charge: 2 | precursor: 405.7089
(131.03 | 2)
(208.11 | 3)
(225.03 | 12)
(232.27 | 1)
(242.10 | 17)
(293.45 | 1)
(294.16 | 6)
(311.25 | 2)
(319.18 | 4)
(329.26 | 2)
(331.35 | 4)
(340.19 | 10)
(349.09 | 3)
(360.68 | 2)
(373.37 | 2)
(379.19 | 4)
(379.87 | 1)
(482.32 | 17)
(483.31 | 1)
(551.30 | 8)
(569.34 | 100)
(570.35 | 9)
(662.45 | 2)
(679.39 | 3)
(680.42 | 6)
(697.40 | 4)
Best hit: IQSYSGR [high, 99%]
PTMs: none | Chemical formula: C34H55N11O12 | Monoisotopic mass: 809.4032 Da
Ion assignments:
(131.03 | 2) ?
(208.11 | 3) ?
(225.03 | 12) ?
(232.27 | 1) y2
(242.10 | 17) b2 or y4^2
(293.45 | 1) ?
(294.16 | 6) ?
(311.25 | 2) b3-18
(319.18 | 4) y3
(329.26 | 2) b3
(331.35 | 4) ?
(340.19 | 10) y6-18^2
(349.09 | 3) y6^2
(360.68 | 2) ?
(373.37 | 2) ?
(379.19 | 4) ?
(379.87 | 1) ?
(482.32 | 17) y4
(483.31 | 1) y4 M+1
(551.30 | 8) y5-18 or a5
(569.34 | 100) y5
(570.35 | 9) y5 M+1
(662.45 | 2) ?
(679.39 | 3) y6-18
(680.42 | 6) y6-17
(697.40 | 4) y6

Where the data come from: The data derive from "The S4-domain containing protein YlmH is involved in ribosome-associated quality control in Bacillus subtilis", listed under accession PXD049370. The sample was taken from Bacillus subtilis subsp. subtilis str. 168. The study looks for new ribosome rescue factors in Bacillus subtilis and identifies YlmH as a ribosome-associated quality control factor. Proteomics of anti-FLAG pull-downs (YlmH-FLAG, other tagged proteins and an untagged control) confirmed that YlmH co-purifies with 50S ribosomal subunit proteins. Experimental condition: strain: 168; material: cells; medium: LB; extract: anti-FLAG affinity pull-down, in-gel tryptic digest. Enzyme used for proteolysis: trypsin. Note that the instrument was Q Exactive Plus. The fragment scans are low resolution (about ±0.5 m/z).